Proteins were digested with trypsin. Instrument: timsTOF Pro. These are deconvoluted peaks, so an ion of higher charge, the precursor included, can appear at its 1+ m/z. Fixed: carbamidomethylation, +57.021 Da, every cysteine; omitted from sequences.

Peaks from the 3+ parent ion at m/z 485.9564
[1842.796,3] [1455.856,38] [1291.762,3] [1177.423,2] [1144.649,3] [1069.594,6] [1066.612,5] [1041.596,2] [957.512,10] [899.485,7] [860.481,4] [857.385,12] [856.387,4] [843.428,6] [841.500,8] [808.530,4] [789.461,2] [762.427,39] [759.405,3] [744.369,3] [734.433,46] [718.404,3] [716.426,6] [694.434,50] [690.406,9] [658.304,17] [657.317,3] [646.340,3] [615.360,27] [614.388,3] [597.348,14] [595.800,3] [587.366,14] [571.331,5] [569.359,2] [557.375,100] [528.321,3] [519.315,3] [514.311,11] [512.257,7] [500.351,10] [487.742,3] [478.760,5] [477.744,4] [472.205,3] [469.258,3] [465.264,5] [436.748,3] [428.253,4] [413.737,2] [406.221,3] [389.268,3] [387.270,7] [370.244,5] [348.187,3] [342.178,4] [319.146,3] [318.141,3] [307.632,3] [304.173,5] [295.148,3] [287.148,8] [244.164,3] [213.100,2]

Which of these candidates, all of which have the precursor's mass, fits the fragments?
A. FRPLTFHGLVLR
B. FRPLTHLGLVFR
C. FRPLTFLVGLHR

Option: A; peptide: FRPLTFHGLVLR. Matched b and y ions by option: 13 for A, 5 for B and 7 for C.

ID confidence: confident, 99%
Matched peaks:
  287.148 b2-NH3
  304.173 b2
  370.244 y3-NH3
  387.270 y3
  478.760 b8^2+
  500.351 y4
  514.311 b4
  519.315 y9-H2O^2+
  528.321 y9^2+
  557.375 y5
  587.366 a5
  597.348 b5-H2O
  615.360 b5
  694.434 y6
  734.433 a6
  762.427 b6
  841.500 y7
  899.485 b7
  1041.596 a9
  1069.594 b9
  1291.762 y11-NH3
  1455.856 p